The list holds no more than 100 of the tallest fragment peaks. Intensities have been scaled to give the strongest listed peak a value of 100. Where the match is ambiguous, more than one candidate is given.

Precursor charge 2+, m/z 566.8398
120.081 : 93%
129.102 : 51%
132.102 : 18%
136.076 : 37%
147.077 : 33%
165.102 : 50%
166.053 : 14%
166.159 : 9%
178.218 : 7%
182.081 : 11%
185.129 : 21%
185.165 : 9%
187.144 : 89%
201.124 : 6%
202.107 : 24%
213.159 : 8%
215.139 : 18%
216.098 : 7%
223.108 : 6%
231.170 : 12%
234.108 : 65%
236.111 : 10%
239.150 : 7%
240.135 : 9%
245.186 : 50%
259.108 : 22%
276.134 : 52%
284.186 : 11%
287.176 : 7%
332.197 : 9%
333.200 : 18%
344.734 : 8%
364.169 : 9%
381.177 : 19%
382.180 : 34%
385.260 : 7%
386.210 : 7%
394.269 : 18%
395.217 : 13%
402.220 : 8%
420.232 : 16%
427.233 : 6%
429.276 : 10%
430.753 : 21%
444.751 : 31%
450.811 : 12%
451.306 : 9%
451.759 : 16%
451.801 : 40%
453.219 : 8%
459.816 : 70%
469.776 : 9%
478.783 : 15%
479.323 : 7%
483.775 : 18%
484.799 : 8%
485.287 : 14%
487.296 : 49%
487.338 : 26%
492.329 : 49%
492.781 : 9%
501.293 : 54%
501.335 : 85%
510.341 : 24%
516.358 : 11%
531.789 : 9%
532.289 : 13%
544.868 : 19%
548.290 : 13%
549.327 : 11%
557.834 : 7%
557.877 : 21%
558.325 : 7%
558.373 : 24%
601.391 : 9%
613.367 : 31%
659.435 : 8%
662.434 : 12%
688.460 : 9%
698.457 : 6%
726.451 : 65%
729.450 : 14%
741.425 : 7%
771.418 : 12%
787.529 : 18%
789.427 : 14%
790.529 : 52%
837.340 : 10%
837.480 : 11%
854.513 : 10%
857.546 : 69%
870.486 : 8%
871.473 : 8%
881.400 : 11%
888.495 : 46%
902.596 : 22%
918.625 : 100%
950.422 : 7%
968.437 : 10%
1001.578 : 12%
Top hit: FQKQKEVLL, 0.99
PTMs: none; Elemental formula: C53H89N13O14; Matched intensity: 26%; Source protein: Tryptophan 2,3-dioxygenase (TDO2, P48775); Precursor neutral mass: 1131.665 Da
Explained peaks:
m/z 120.08: imm(F)
m/z 132.10: y1
m/z 245.19: y2
m/z 259.11: b2-NH3
m/z 276.13: b2
m/z 386.21: b6-H2O^2
m/z 395.22: b6^2
m/z 429.28: y7^2
m/z 444.75: b7^2
m/z 492.78: b8-NH3^2
m/z 501.29: b8^2
m/z 532.29: b4
m/z 557.83: precursor-H2O^2
m/z 558.33: precursor-NH3^2
m/z 601.39: y5
m/z 729.45: y6
m/z 771.42: b6-H2O
m/z 789.43: b6
m/z 857.55: y7
m/z 870.49: b7-H2O
m/z 871.47: b7-NH3
m/z 888.50: b7
m/z 1001.58: b8
Further peaks fit a co-eluting peptide: YSADREDLY (2+), giving y1 182.08, b7 837.34, y7 881.40, b8 950.42, y8 968.44

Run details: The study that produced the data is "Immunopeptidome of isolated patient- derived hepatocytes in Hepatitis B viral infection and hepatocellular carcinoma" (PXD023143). Origin (species): Homo sapiens. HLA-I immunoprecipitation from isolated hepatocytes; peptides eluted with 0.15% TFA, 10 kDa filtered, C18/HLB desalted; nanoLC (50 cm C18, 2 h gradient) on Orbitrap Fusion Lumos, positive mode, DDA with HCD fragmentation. Sample conditions: extract: HLA-I bound peptides (immunoprecipitation). No enzymatic digestion preceded the measurement of these peptides. MS/MS on Orbitrap Fusion Lumos, fragmentation by HCD.